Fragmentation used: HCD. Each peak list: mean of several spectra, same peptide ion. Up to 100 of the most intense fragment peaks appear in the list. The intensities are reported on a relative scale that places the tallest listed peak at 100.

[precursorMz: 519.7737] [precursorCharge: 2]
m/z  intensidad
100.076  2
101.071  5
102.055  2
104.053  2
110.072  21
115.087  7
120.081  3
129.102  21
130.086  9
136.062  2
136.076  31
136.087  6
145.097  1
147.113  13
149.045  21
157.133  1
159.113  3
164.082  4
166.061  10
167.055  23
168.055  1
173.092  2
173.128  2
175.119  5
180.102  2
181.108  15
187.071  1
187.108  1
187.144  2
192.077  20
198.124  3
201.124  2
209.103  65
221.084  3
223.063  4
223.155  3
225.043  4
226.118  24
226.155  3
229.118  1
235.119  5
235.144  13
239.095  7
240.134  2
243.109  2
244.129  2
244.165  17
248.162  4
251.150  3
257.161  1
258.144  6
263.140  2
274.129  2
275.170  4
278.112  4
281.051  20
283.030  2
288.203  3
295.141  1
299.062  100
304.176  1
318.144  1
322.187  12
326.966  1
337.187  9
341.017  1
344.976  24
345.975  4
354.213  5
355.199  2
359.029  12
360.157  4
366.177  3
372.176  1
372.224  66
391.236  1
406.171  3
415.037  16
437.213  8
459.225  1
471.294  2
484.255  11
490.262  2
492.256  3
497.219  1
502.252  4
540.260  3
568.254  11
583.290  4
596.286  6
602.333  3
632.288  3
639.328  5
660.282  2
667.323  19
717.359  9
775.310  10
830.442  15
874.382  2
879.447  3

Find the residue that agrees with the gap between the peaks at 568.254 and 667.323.
Gap: 99.069 | Match: valine (V) | Residue mass: 99.068

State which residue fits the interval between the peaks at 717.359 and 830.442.
Gap 113.083: leucine or isoleucine (L/I), residue mass 113.084.

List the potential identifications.
AHLDMVPQK, probability 0.99

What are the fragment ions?
y1 147.113, y2 275.170, y3 372.224, y4 471.294, y5 602.333, y6 717.359, y7 830.442, y8 2+ 484.255, b2 209.103, b3 322.187, b4 437.213, b5 568.254, b6 667.323, y1-H2O 129.102, y1-NH3 130.086, y2-H2O 257.161, y2-NH3 258.144, y3-H2O 354.213, y3-NH3 355.199, b3-H2O 304.176, a2 181.108, a5 540.260, a6 639.328, internal-LDM 360.157, internal-HLD 366.177, internal-LDMV 459.225, internal-HLDM 497.219, Imm-Q 101.071, Imm-M 104.053, Imm-H 110.072

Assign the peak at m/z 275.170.
m/z 275.170, ion y2, the last 2 residues (QK), charge 1+.

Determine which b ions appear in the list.
b2, b3, b4, b5 and b6.